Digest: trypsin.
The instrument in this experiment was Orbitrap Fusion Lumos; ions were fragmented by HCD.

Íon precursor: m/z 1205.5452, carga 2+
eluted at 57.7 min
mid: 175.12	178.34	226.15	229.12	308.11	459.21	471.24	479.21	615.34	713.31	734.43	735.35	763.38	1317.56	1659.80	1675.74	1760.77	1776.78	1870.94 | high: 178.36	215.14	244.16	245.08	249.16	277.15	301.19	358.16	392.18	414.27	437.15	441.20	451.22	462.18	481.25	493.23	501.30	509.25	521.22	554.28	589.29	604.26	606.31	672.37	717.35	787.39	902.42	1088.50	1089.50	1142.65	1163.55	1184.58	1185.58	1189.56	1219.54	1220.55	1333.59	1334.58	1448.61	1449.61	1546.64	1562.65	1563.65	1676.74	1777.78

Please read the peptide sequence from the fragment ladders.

Neutral precursor mass: 2409.076 Da, from m/z 1205.5452 at charge 2+.

The y-ion series, read from the C-terminus, with a start of 19.018 (water plus a proton):
y2 244.16: +225.14 = a mass that would fit K + P
y3 301.19: +57.03 = G
y4 414.27: +113.08 = L/I
y5 501.30: +87.03 = S
y6 615.34: +114.04 = N
y7 672.37: +57.03 = G
y8 787.39: +115.02 = D
y9 902.42: +115.03 = D
y10 1088.50: +186.08 = W
y11 1219.54: +131.04 = M
y12 1333.59: +114.05 = N
y13 1448.61: +115.02 = D
y14 1562.65: +114.04 = N
y15 1675.74: +113.09 = L/I
y16 1776.78: +101.04 = T
MH+ exceeds the last y ion by 633.30, corresponding to residues left unassigned

b ions: N-terminus first, starting mass one proton (1.007):
b2 277.15: +276.14 = a mass that would fit L/I + Y
b3 392.18: +115.03 = D
b4 521.22: +129.04 = E
b6 735.35: +214.13 = a mass that would fit L/I + T

Given the precursor mass, the b ion at 521.22 and the y ion at 1776.78 break bonds that are 113.09 apart: L/I

So far the sequence reads {276.14}DELTLNDNMWDDGNSLG{225.14}, with masses in place of the unread parts. L stands for leucine or isoleucine, which have the same mass.

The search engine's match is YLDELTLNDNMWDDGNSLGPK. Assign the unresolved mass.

YL accounts for the 276.14 gap (calc. 276.147).
PK accounts for the 225.14 gap (calc. 225.148).
The peptide's calculated mass is 2409.079 Da.

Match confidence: 99%
Peaks accounted for:
244.16 y2
301.19 y3
414.27 y4
501.30 y5
615.34 y6
672.37 y7
787.39 y8
902.42 y9
1088.50 y10
1219.54 y11
1333.59 y12
1448.61 y13
1562.65 y14
1675.74 y15
1776.78 y16
277.15 b2
392.18 b3
521.22 b4
735.35 b6
226.15 y2-H2O
717.35 b6-H2O
249.16 a2
493.23 a4
215.14 internal LT
229.12 internal LD
245.08 internal DE
358.16 internal LDE
459.21 internal DELT
471.24 internal LDEL
1089.50 y10 13C
1220.55 y11 13C